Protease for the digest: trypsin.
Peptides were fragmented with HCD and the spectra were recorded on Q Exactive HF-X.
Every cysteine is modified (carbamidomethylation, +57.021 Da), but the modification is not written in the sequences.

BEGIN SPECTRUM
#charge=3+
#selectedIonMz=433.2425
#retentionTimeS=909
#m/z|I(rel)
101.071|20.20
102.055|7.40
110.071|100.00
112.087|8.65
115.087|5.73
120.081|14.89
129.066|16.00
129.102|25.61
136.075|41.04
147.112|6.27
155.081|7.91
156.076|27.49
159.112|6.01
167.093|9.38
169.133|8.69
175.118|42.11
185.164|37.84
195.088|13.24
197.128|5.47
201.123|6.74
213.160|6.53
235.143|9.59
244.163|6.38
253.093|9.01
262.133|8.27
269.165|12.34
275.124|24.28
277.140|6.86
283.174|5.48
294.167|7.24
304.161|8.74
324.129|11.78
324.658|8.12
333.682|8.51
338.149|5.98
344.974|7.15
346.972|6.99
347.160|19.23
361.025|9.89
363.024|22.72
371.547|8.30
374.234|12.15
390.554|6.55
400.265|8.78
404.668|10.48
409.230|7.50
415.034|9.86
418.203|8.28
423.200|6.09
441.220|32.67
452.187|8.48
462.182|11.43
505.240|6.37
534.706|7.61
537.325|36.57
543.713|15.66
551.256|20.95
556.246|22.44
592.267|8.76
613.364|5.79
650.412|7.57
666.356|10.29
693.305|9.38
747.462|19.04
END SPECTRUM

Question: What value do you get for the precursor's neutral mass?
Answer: That works out to 1296.706 Da: (m/z − 1.00728) × 3.

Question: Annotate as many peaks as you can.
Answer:
101.071,a2
102.055,E immonium
110.071,H immonium
112.087,R-NH3 immonium
129.066,b2
129.102,y1-H2O
147.112,y1
244.163,y2
269.165,y4^2
324.129,internal GHE
324.658,b7^2
371.547,y9^3
374.234,y6^2
390.554,y10^3
400.265,y3
423.200,internal GHEV
452.187,b5
537.325,y4
551.256,b6
650.412,y5
747.462,y6

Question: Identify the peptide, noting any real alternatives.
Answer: GAGHEVPLHRPK
Match probability: 99%